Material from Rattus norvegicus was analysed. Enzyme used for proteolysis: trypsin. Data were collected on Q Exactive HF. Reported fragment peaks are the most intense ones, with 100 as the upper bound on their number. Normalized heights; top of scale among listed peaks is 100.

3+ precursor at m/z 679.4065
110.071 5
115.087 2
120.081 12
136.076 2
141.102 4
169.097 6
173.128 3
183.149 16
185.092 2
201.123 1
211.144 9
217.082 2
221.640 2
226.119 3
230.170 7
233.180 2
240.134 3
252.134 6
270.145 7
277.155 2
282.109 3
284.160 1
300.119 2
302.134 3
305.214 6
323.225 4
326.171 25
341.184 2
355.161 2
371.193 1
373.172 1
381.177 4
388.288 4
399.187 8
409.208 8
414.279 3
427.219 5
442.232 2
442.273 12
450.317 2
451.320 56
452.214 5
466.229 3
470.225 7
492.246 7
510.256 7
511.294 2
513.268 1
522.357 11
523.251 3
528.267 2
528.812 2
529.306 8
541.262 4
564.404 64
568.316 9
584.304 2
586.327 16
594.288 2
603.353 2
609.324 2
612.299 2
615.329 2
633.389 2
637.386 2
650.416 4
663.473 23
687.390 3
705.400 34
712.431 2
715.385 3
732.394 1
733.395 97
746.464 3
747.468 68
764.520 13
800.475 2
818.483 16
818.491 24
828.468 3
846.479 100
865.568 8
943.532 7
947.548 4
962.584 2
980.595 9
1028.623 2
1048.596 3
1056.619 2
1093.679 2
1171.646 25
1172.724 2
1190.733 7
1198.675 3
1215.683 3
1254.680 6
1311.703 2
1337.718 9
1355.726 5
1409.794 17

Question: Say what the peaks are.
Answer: y1+ +K[+304.2071] 451.320, y2+ +L 564.404, y3+ +V 663.473, y4+ +T 764.520, y5+ +T 865.568, y6+ +D 980.595, y7+ +L 1093.679, y8+ +P 1190.733, b1+ +[+304.2071]-H 442.273, b1++ 221.640, b2+ +S 529.306, b3+ +G 586.327, b4+ +F 733.395, b5+ +I 846.479, b6+ +P 943.532, b7+ +L 1056.619, b7++ 528.812, b8+ +D 1171.646, y6-H2O+ 962.584, y8-H2O+ 1172.724, b2-H2O+ 511.294, b3-H2O+ 568.316, b4-H2O+ 715.385, b5-H2O+ 828.468, b9-H2O+ 1254.680, b10-H2O+ 1355.726, a1+ 414.279, a4+ 705.400, a5+ 818.483, a7+ 1028.623, internal-TV-CO 173.128, internal-IP-CO 183.149, internal-TV 201.123, internal-IP 211.144, internal-DT 217.082, internal-PLD 326.171, internal-PLDT 427.219, internal-PLDTT 528.267, Imm-H 110.071, Imm-F 120.081, whole tag 305.214

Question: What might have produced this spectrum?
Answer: [+304.2071]-HSGFIPLDTTVLK[+304.2071]
Est. probability: 99%

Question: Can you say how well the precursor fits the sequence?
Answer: Calculated m/z: 679.4060; error: +0.7 ppm.